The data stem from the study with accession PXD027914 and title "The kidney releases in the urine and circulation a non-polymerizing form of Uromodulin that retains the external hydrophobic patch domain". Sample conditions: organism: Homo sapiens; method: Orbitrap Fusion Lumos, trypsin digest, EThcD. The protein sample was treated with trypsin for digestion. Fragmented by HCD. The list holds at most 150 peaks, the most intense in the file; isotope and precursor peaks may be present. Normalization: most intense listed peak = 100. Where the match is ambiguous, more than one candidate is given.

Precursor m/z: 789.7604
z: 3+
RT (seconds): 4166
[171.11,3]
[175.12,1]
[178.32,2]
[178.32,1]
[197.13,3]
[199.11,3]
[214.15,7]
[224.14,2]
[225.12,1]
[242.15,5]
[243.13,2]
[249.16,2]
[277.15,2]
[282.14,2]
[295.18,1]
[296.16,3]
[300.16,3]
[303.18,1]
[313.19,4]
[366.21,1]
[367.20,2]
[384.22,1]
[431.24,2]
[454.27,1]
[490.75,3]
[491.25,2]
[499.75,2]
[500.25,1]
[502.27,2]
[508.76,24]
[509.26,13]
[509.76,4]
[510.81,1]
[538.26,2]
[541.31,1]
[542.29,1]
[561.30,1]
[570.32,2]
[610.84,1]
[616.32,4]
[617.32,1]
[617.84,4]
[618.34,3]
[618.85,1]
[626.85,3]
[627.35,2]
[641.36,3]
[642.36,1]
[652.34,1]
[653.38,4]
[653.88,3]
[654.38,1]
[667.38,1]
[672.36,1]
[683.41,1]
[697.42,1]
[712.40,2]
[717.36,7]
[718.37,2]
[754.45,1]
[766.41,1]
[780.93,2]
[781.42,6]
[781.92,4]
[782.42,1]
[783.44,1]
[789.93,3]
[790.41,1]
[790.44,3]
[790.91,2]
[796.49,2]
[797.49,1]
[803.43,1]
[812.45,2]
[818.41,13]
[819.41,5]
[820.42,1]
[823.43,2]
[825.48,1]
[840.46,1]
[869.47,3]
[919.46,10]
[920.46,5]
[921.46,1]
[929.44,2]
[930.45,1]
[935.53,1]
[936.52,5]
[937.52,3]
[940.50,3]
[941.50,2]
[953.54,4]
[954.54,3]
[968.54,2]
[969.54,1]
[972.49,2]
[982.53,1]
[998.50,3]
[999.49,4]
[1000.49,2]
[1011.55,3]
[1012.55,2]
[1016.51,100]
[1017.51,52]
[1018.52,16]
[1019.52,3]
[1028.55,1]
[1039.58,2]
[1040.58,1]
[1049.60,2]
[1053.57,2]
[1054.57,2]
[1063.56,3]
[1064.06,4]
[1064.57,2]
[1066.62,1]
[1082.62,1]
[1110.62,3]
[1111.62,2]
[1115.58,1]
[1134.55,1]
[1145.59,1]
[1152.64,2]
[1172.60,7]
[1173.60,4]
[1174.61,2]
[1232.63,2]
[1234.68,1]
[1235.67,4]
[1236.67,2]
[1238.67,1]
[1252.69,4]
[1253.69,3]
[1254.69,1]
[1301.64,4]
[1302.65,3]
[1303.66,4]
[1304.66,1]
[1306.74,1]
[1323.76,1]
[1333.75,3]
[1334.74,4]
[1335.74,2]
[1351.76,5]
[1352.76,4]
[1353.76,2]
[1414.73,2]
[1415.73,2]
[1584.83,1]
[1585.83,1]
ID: QLAAGDKVGIIEGVPTTTNAQQR (99%)
Theoretical neutral mass: 2366.2554 Da | Precursor error: +1.7 ppm | Share of listed intensity explained: 80% | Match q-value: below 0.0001 | Stretches of unproven order: Q1-L2, G5-V8
Peak identities:
1016.51 y9
1017.51 y9 isotope
508.76 y9++
1018.52 y9 2nd isotope
509.26 y9++ isotope
818.41 y7
919.46 y8
214.15 a2
1172.60 y11
717.36 y6
1351.76 b14
242.15 b2
936.52 b10-NH3
819.41 y7 isotope
920.46 y8 isotope
1301.64 y12
617.84 b13-H2O++
1352.76 b14 isotope
1252.69 b13
1173.60 y11 isotope
1235.67 b13-NH3
999.49 y9-NH3
509.76 y9++ 2nd isotope
616.32 y5
1334.74 b14-NH3
953.54 b10
1303.66 y12 2nd isotope
313.19 b3
1064.06 y21++ isotope
998.50 y9-H2O
300.16 int. IEG
1333.75 b14-H2O
1253.69 b13 isotope
171.11 int. GI
1063.56 y21++
1019.52 y9 3rd isotope
199.11 int. PT
1302.65 y12 isotope
296.16 b3-NH3
197.13 int. VP
937.52 b10-NH3 isotope
618.34 b13-H2O++ isotope
954.54 b10 isotope
626.85 b13++
502.27 y4
1236.67 b13-NH3 isotope
823.43 b9-NH3
243.13 int. IE
1064.57 y21++ 2nd isotope
1335.74 b14-NH3 isotope
627.35 b13++ isotope
718.37 y6 isotope
1414.73 y13
431.24 y3
282.14 int. IEG-H2O
1049.60 b11-NH3
1000.49 y9-NH3 isotope
367.20 b4-NH3
499.75 y9-H2O++
1353.76 b14 2nd isotope
538.26 b6-H2O
1415.73 y13 isotope
1174.61 y11 2nd isotope
224.14 b2-H2O
840.46 b9
766.41 b8-NH3
617.32 y5 isotope
1066.62 b11
1115.58 y10
783.44 b8
1304.66 y12 3rd isotope
175.12 y1
935.53 b10-H2O
667.38 b14-H2O++
921.46 y8 2nd isotope
1254.69 b13 2nd isotope
366.21 b4-H2O
384.22 b4
1584.83 y15
500.25 y9-H2O++ isotope
820.42 y7 2nd isotope
295.18 b3-H2O
1585.83 y15 isotope
618.85 b13-H2O++ 2nd isotope
1323.76 a14
303.18 y2
1234.68 b13-H2O
225.12 b2-NH3